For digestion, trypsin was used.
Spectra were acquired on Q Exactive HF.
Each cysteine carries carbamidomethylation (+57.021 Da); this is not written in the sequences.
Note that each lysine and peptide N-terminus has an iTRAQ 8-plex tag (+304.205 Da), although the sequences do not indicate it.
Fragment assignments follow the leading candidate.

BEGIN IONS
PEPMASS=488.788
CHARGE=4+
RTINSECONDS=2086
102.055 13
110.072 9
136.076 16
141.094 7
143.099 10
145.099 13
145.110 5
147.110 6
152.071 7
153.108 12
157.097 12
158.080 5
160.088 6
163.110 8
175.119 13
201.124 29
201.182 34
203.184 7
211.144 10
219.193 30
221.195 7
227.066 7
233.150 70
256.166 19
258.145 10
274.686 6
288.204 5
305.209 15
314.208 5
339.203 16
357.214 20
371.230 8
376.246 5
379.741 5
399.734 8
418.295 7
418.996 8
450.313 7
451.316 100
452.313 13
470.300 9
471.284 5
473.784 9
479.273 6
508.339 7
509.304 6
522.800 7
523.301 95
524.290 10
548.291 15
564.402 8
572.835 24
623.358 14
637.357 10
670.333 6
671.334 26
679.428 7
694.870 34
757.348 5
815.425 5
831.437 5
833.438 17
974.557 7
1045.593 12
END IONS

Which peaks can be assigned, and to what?
451.316 y1 +K
564.402 y2 +I
679.428 y3 +D
379.741 b4++
974.557 b6 +SE
1045.593 b7 +A
523.301 b7++
572.835 b8++ +V
637.357 b9++ +E
694.870 b10++ +D
371.230 b4-NH3++
479.273 b6-NH3++
102.055 imm(E)

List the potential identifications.
RTPVSEAVEDIK
P(correct): 99%
Lower-ranked matches: -

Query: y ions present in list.
y1, y2 and y3.

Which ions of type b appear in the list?
b4, b6, b7, b8, b9 and b10.

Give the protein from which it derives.
Putative guanine nucleotide-binding protein subunit gamma-1 (C7M84_002653, A0A423TQA9), residues 23 to 34.